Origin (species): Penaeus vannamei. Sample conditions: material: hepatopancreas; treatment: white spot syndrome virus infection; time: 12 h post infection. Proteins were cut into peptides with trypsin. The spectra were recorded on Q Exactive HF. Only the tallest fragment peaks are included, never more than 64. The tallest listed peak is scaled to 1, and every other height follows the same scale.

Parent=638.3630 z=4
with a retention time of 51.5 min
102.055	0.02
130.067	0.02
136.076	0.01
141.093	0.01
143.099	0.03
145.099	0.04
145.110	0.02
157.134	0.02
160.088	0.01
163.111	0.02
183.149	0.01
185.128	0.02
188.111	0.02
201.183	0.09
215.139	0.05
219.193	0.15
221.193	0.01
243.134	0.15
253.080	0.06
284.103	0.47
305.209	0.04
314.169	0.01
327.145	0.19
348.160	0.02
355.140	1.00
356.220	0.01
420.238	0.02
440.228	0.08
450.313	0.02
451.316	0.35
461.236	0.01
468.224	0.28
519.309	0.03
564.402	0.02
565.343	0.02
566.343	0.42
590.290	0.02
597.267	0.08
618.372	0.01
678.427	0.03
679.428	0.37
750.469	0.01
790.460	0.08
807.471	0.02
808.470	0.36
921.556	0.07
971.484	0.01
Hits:
  [+304.2054]-DVVSEGPAPIGFVVEGEIK[+304.2054], probability 0.90
Modified residues: an iTRAQ 8-plex tag on the N-terminus and an iTRAQ 8-plex tag on K19 | Formula: C102[13C]14H188N26[15N]2O35 | Mass error: +1.0 ppm | Bonds covered: 6 of 18 | Observed mass: 2549.423 Da
Labelled peaks:
102.055	0.02 = Imm-E
130.067	0.02 = none
136.076	0.01 = none
141.093	0.01 = none
143.099	0.03 = none
145.099	0.04 = none
145.110	0.02 = none
157.134	0.02 = none
160.088	0.01 = none
163.111	0.02 = none
183.149	0.01 = none
185.128	0.02 = none
188.111	0.02 = none
201.183	0.09 = none
215.139	0.05 = none
219.193	0.15 = none
221.193	0.01 = none
243.134	0.15 = none
253.080	0.06 = none
284.103	0.47 = none
305.209	0.04 = intact tag
314.169	0.01 = none
327.145	0.19 = none
348.160	0.02 = none
355.140	1.00 = none
356.220	0.01 = none
420.238	0.02 = b1+
440.228	0.08 = none
450.313	0.02 = none
451.316	0.35 = y1+
461.236	0.01 = none
468.224	0.28 = none
519.309	0.03 = b2+
564.402	0.02 = y2+
565.343	0.02 = none
566.343	0.42 = none
590.290	0.02 = none
597.267	0.08 = none
618.372	0.01 = b3+
678.427	0.03 = none
679.428	0.37 = none
750.469	0.01 = y4+
790.460	0.08 = none
807.471	0.02 = none
808.470	0.36 = none
921.556	0.07 = none
971.484	0.01 = none